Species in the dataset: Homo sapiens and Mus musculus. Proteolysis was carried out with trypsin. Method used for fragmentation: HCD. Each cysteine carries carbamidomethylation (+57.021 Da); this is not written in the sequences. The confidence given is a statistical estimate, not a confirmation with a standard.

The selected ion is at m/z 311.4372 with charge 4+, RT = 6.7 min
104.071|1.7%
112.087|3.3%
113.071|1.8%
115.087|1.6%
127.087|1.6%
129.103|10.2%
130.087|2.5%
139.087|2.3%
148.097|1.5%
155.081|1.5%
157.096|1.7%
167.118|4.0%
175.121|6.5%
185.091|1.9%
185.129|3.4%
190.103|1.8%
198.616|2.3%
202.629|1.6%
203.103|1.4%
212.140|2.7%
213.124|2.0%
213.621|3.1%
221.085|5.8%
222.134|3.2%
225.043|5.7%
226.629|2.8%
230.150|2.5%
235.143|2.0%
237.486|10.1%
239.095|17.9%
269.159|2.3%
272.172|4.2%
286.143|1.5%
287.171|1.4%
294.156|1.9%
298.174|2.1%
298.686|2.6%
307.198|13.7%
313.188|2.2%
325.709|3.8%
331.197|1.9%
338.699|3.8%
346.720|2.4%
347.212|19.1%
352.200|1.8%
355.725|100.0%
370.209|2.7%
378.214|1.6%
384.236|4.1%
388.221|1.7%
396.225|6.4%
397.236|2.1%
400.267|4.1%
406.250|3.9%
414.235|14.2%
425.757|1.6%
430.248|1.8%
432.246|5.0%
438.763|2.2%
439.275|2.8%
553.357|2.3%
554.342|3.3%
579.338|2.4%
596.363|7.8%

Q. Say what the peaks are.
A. y1 +R = 175.121, y2 +P = 272.172, y3 +K = 400.267, y5++ +GR = 307.198, y6++ +P = 355.725, y6+++ = 237.486, y7++ +T = 406.250, b2 +KT = 230.150, b3 +T = 331.197, b4 +T = 432.246, y5-NH3 = 596.363, y5-NH3++ = 298.686, y6-NH3++ = 347.212, b2-H2O = 212.140, b2-NH3 = 213.124, b3-H2O = 313.188, b3-H2O++ = 157.096, b4-H2O = 414.235, int. PG-CO = 127.087, int. PG = 155.081, int. TT-H2O = 185.091, int. TT = 203.103, int. PGRK = 439.275, imm(R-NH3) = 112.087

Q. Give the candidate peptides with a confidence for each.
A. KTTTTPGRKPR
Assignment confidence: high

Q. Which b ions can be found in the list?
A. b2, b3 and b4.

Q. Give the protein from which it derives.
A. High mobility group protein HMG-I/HMG-Y (HMGA1, P17096, Homo sapiens), residues 74 to 84.